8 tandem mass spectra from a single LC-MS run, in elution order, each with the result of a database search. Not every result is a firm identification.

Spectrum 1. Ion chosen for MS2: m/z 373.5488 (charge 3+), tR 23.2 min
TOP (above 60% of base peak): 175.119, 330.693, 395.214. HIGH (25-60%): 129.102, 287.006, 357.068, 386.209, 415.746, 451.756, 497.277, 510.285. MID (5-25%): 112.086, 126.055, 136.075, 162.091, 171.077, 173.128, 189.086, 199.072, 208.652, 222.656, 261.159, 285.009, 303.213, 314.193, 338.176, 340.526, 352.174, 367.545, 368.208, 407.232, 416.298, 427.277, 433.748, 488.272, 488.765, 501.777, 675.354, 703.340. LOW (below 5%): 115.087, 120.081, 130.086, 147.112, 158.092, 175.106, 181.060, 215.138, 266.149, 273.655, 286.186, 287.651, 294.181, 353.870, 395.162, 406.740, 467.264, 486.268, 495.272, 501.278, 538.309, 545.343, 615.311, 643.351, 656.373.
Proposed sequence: [+26.0157]-VYREELKR
ID confidence: favoured
What each peak is: 175.119: y1 | 303.213: y2 | 416.298: y3 | 208.652: y3^2+ | 545.343: y4 | 415.746: y6^2+ | 497.277: y7^2+ | 287.651: b4^2+ | 703.340: b5 | 352.174: b5^2+ | 158.092: y1-17 | 286.186: y2-17 | 656.373: y5-18 | 406.740: y6-18^2+ | 407.232: y6-17^2+ | 488.272: y7-18^2+ | 488.765: y7-17^2+ | 261.159: a2 | 367.545: prec-18^3+ | 112.086: imm R-17 | 136.075: imm Y

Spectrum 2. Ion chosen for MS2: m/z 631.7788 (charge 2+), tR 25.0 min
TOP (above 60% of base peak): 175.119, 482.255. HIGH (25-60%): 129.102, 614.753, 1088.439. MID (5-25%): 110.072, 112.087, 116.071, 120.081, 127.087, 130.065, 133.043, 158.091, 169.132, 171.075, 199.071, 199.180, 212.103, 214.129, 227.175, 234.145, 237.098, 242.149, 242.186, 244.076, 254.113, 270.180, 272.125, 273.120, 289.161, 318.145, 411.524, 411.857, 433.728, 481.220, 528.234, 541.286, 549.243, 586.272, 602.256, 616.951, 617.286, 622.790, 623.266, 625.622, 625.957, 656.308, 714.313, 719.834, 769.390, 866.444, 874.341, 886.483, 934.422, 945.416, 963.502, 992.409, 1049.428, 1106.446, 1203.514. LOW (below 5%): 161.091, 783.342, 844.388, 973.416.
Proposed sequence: [+57.0215]-RGPC[+57.0215]WC[+57.0215]VDR
ID confidence: favoured
What each peak is: 175.119: y1 | 549.243: y4 | 992.409: y7 | 1049.428: y8 | 214.129: b1 | 528.234: b4 | 714.313: b5 | 874.341: b6 | 973.416: b7 | 1088.439: b8 | 158.091: y1-17 | 273.120: y2-17 | 945.416: a7 | 623.266: prec-17^2+ | 112.087: imm R-17 | 133.043: imm C(cam)

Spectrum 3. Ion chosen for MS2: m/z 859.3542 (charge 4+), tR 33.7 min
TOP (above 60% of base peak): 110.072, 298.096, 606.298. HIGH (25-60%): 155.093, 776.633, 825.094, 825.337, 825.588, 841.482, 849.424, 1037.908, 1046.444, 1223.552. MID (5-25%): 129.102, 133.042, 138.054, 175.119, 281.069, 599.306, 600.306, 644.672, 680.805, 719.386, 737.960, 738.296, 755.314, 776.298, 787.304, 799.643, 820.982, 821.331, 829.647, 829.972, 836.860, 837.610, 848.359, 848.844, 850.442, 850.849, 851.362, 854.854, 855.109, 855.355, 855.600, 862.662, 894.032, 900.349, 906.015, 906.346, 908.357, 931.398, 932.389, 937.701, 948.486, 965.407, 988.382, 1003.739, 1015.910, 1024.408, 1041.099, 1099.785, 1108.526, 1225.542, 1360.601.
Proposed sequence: no reliable match

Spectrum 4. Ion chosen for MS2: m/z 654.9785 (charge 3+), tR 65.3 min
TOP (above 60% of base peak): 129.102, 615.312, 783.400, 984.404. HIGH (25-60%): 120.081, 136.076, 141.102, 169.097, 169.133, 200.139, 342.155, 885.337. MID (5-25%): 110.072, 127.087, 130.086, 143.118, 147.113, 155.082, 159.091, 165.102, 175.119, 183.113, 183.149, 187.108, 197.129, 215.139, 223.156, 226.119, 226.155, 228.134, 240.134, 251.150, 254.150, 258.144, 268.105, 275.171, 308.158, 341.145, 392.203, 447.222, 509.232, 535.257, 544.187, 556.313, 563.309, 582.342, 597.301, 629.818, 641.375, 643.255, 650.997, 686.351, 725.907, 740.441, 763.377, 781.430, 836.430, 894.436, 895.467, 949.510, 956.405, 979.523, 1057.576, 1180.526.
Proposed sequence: [+57.0215]-FHPDTDDVPVPAPAGDQK
ID confidence: uncertain
Other candidates: FH[+57.0215]PDTDDVPVPAPAGDQK - outside chance
The peaks do not settle the modification site.
What each peak is (first sequence): 147.113: y1 | 275.171: y2 | 447.222: y4 | 615.312: y6 | 308.158: y6^2+ | 686.351: y7 | 783.400: y8 | 392.203: y8^2+ | 979.523: y10 | 342.155: b2 | 885.337: b7 | 984.404: b8 | 1180.526: b10 | 129.102: y1-18 | 130.086: y1-17 | 258.144: y2-17 | 956.405: a8 | 141.102: int(PA-28) | 169.097: int(PA) | 169.133: int(VP-28) | 197.129: int(VP) | 226.119: int(PAG) | 240.134: int(APA) | 341.145: int(PAGD) | 509.232: int(PAPAGD) | 544.187: int(PDTDD) | 643.255: int(PDTDDV) | 110.072: imm H | 120.081: imm F

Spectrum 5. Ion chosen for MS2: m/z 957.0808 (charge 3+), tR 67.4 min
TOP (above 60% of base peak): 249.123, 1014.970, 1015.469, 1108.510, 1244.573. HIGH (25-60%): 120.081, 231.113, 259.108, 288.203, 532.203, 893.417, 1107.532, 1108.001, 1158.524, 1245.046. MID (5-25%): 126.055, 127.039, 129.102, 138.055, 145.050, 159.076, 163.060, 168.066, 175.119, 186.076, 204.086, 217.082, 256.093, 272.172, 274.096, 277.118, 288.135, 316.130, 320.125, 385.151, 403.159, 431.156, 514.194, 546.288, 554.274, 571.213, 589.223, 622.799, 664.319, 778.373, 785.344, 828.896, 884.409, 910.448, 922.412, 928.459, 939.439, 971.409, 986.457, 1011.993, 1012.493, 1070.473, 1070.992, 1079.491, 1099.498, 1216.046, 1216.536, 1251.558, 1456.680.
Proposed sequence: EFGDTGEGWETVEM[+57.0215]HPAYTEEELR
ID confidence: outside chance
Other candidates: EFGDTGEGWETVE[+57.0215]MHPAYTEEELR - outside chance; EFGDTGEGWE[+57.0215]TVEMHPAYTEEELR - outside chance; EFGDTGE[+57.0215]GWETVEMHPAYTEEELR - outside chance
The peaks do not settle the modification site.
What each peak is (first sequence): 175.119: y1 | 288.203: y2 | 546.288: y4 | 939.439: y7 | 1107.532: y9 | 554.274: y9^2+ | 622.799: y10^2+ | 277.118: b2 | 922.412: y7-17 | 259.108: b2-18 | 316.130: b3-18 | 431.156: b4-18 | 532.203: b5-18 | 589.223: b6-18 | 249.123: a2 | 320.125: int(FGD) | 120.081: imm F

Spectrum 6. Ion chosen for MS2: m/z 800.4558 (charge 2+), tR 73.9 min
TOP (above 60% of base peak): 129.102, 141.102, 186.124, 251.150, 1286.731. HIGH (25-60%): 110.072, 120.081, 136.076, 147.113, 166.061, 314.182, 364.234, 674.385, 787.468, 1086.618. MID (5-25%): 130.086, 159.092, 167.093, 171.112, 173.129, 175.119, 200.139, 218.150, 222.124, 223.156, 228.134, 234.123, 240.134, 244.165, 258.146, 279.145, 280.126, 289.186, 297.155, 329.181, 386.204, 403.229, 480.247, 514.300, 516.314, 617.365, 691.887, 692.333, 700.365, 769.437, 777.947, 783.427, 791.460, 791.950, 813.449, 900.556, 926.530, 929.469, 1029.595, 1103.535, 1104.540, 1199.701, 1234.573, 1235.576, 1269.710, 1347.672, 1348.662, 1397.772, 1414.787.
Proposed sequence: [+57.0215]-KQSLGELIGTLNAAK
ID confidence: favoured
Other candidates: K[+57.0215]QSLGELIGTLNAAK - outside chance
The peaks do not settle the modification site.
What each peak is (first sequence): 147.113: y1 | 218.150: y2 | 289.186: y3 | 403.229: y4 | 516.314: y5 | 617.365: y6 | 674.385: y7 | 787.468: y8 | 900.556: y9 | 1029.595: y10 | 1086.618: y11 | 1199.701: y12 | 1286.731: y13 | 1414.787: y14 | 186.124: b1 | 314.182: b2 | 514.300: b4 | 700.365: b6 | 813.449: b7 | 926.530: b8 | 691.887: b13^2+ | 129.102: y1-18 | 130.086: y1-17 | 200.139: y2-18 | 386.204: y4-17 | 329.181: y7-17^2+ | 1269.710: y13-17 | 1397.772: y14-17 | 297.155: b2-17 | 791.460: prec-18^2+ | 791.950: prec-17^2+ | 171.112: int(LG) | 228.134: int(LN) | 240.134: int(SLG-18) | 258.146: int(SLG)

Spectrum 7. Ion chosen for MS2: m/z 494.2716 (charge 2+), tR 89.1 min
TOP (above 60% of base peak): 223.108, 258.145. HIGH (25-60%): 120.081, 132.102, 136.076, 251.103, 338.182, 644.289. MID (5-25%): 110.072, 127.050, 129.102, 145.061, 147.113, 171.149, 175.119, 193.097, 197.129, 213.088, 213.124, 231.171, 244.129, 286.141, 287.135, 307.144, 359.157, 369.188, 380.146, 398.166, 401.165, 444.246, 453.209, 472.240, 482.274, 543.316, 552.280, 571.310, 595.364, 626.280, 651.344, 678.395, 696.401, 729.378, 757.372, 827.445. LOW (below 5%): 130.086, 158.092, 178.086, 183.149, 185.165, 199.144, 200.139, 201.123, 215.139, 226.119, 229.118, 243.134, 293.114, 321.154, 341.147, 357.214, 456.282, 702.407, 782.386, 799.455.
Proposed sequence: [+57.0215]-DIDKDLVI
ID confidence: uncertain
What each peak is: 132.102: y1 | 231.171: y2 | 702.407: y6 | 286.141: b2 | 401.165: b3 | 644.289: b5 | 757.372: b6 | 626.280: b5-18 | 145.061: a1 | 258.145: a2 | 729.378: a6 | 357.214: int(IDK) | 359.157: int(DKD) | 456.282: int(KDLV) | 472.240: int(IDKD)

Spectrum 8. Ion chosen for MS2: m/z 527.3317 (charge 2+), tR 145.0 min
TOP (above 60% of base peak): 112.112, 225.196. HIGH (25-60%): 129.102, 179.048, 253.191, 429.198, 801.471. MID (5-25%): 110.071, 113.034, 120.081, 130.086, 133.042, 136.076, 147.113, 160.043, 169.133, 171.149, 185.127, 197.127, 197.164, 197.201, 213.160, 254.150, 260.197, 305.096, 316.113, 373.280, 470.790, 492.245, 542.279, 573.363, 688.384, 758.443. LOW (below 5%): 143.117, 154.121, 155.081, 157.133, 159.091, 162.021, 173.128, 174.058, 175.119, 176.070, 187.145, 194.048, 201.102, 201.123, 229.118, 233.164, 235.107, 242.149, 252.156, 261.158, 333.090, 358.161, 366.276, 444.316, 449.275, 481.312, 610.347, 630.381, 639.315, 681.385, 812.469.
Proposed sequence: [+26.0157]-LLIDEAILK
ID confidence: favoured
What each peak is: 147.113: y1 | 260.197: y2 | 373.280: y3 | 444.316: y4 | 573.363: y5 | 688.384: y6 | 801.471: y7 | 253.191: b2 | 366.276: b3 | 610.347: b5 | 681.385: b6 | 129.102: y1-18 | 130.086: y1-17 | 449.275: y8-17^2+ | 112.112: a1 | 225.196: a2 | 157.133: int(AI-28) | 185.127: int(AI) | 201.123: int(ID-28) | 229.118: int(ID) | 316.113: int(DEA) | 358.161: int(IDE) | 429.198: int(IDEA)

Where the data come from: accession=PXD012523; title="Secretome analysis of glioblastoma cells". This sample is of Homo sapiens origin. Conditioned medium filtered and concentrated (10 kDa), ethanol-precipitated, trypsin in-solution digest, SPE desalting; 1 µg peptide on nano-RSLC C18 50 cm, 180 min gradient, Q Exactive Plus, DDA top15 HCD. Protein digestion was performed with trypsin. The fragmentation method was HCD.